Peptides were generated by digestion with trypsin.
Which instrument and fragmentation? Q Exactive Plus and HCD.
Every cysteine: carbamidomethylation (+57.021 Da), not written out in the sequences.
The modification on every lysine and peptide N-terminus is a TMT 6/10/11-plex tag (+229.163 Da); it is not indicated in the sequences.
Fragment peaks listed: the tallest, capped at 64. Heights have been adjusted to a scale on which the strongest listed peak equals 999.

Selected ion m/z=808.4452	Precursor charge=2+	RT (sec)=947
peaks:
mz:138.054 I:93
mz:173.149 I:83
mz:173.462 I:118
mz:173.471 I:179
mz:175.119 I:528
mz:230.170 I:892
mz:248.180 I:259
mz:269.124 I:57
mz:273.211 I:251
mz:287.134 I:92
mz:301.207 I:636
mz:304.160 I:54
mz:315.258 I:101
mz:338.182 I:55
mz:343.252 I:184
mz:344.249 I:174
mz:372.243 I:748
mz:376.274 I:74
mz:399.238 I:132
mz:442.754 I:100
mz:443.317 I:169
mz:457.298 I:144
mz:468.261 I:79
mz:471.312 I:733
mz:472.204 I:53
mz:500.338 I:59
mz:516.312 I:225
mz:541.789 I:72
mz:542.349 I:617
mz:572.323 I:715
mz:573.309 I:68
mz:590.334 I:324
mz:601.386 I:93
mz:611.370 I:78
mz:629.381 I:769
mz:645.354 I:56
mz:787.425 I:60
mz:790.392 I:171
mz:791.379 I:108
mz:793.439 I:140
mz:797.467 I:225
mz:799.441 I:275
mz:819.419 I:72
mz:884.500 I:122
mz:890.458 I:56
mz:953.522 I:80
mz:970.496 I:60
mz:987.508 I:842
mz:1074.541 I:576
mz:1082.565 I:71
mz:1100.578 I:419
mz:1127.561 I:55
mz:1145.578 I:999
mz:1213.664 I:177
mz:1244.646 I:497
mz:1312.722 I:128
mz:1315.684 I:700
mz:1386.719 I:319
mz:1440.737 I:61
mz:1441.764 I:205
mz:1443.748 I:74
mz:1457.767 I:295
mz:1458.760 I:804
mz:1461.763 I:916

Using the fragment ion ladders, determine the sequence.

With m/z 808.4452 and charge 2+, the precursor has a neutral mass of 1614.876 Da.

y ions: C-terminus first, starting mass water plus a proton (19.018):
y1 175.119: +156.101 = R
y2 304.160: +129.041 = E
y4 516.312: +212.152 = a gap that may be L/I + V (this step gives no order)
y5 645.354: +129.042 = E
y7 819.419: +174.065 = possibly S + S
y8 890.458: +71.039 = A
y9 987.508: +97.050 = P
y10 1074.541: +87.033 = S
y11 1145.578: +71.037 = A
y12 1244.646: +99.068 = V
y13 1315.684: +71.038 = A
Difference between MH+ and the last y ion: 300.20 = A with the terminal +229.16

b ions in order from the N-terminus, measured from a proton (1.007):
b1 301.207: +300.200 = A with the terminal +229.16
b2 372.243: +71.036 = A
b3 471.312: +99.069 = V
b4 542.349: +71.037 = A
b5 629.381: +87.032 = S
b7 797.467: +168.086 = a gap that may be A + P (this step gives no order)
b8 884.500: +87.033 = S
b10 1100.578: +216.078 = a gap that may be D + T, or E + S (this step gives no order)
b11 1213.664: +113.086 = L/I
b12 1312.722: +99.058 = V
b13 1441.764: +129.042 = E
What is left from the last b ion to MH+ less water: 156.11 = R

Given the precursor mass, the b ion at 884.500 and the y ion at 645.354 break bonds that are 87.04 apart: S

Peptide: AAVASPASSELVER | calculated mass: 1614.878 Da. Caveat: nothing in these steps tells L from I.

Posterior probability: 0.99
Labelled peaks: {"175.119": "y1", "304.160": "y2", "516.312": "y4", "645.354": "y5", "819.419": "y7", "890.458": "y8", "987.508": "y9", "1074.541": "y10", "1145.578": "y11", "1244.646": "y12", "1315.684": "y13", "301.207": "b1", "372.243": "b2", "471.312": "b3", "542.349": "b4", "629.381": "b5", "797.467": "b7", "884.500": "b8", "1100.578": "b10", "1213.664": "b11", "1312.722": "b12", "1441.764": "b13", "287.134": "y2-NH3", "1127.561": "y11-H2O", "611.370": "b5-H2O", "953.522": "b9-H2O", "1082.565": "b10-H2O", "273.211": "a1", "344.249": "a2", "443.317": "a3", "601.386": "a5", "799.441": "prec-H2O^2+", "472.204": "internal PASSE", "230.170": "whole tag"}